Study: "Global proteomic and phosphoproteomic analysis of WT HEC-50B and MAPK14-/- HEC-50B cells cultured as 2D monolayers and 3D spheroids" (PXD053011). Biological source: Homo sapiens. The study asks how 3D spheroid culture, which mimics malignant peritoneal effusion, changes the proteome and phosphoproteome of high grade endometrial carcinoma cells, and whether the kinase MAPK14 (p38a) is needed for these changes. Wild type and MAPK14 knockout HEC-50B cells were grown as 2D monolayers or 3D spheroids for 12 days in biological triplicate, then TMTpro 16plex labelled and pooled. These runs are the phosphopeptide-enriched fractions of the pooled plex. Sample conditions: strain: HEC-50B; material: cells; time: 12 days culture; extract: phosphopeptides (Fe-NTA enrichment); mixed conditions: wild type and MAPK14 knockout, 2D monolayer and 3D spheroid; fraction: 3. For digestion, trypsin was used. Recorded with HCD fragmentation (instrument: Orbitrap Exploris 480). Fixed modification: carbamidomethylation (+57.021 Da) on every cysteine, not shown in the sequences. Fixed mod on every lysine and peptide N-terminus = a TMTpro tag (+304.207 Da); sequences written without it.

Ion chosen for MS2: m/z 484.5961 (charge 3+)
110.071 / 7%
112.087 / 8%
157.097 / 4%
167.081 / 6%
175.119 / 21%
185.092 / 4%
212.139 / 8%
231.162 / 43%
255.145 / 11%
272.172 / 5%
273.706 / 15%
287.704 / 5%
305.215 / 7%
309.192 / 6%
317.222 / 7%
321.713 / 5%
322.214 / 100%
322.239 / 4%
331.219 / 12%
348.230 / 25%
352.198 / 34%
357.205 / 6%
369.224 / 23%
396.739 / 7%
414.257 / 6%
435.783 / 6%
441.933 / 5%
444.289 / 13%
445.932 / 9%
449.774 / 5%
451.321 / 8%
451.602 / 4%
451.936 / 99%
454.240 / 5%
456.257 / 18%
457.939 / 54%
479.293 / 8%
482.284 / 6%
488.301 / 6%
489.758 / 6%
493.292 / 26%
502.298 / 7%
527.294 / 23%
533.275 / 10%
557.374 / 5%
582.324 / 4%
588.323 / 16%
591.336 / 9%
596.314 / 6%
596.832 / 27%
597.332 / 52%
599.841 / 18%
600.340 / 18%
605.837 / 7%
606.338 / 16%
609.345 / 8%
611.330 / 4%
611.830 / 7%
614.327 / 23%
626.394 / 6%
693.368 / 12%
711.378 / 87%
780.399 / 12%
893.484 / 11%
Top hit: RLS[Phospho]PSASPPR [99%]
Matched intensity: 60%
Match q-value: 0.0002
Species: Homo sapiens
Observed mass: 1450.766 Da
Fragment ions: b3-H3PO4++ = 322.21, p-H3PO4+++ = 451.94, y7+ = 711.38, b1++ = 231.16, y3-NH3+ = 352.20, b7-H3PO4++ = 493.29, y5+ = 527.29, y3+ = 369.22, y6+ = 614.33, y1+ = 175.12, y4+ = 456.26, y8-H3PO4+ = 780.40, y7-H2O+ = 693.37, y9-H3PO4+ = 893.48, y2-NH3+ = 255.15, b7-H2O++ = 533.28, immonium R-NH3 = 112.09, cleaved tag = 305.22, y6-H2O+ = 596.31, b5-H3PO4++ = 414.26, b6-H2O++ = 489.76, internal PS-H2O = 167.08, b2-NH3+ = 557.37, b6-H3PO4++ = 449.77, b5-H2O++ = 454.24, b2++ = 287.70, y2+ = 272.17, internal PS-CO = 157.10, internal PS = 185.09